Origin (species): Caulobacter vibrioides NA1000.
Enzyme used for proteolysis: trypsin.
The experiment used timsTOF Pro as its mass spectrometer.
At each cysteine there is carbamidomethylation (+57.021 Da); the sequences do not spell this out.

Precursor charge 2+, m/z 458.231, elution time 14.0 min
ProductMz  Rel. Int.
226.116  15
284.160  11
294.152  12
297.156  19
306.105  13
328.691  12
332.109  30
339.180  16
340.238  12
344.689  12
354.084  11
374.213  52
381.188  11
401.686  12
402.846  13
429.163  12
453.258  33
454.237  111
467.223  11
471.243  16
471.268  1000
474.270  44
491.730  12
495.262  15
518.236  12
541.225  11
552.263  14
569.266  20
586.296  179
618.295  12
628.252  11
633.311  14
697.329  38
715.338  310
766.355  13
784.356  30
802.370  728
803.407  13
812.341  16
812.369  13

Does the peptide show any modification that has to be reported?
No modifications to list.

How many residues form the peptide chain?
Residue count: 8.

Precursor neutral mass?
By the relation M = (m/z − 1.00728) × 2, M is 914.447 Da.

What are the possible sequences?
  ISEDPQAR [very strong]

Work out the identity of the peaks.
y3 +QAR 374.213, y4 +P 471.268, y5 +D 586.296, y6 +E 715.338, y7 +S 802.370, y7 2+ 401.686, y4-H2O 453.258, y4-NH3 454.237, y5-NH3 569.266, y6-H2O 697.329, y7-H2O 784.356, internal PQA 297.156, internal SED 332.109, internal SEDP 429.163

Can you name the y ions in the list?
y3, y4, y5, y6 and y7.

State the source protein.
Iron-sulfur cluster carrier protein (CCNA_02180, A0A0H3CBE0), residues 95 to 102.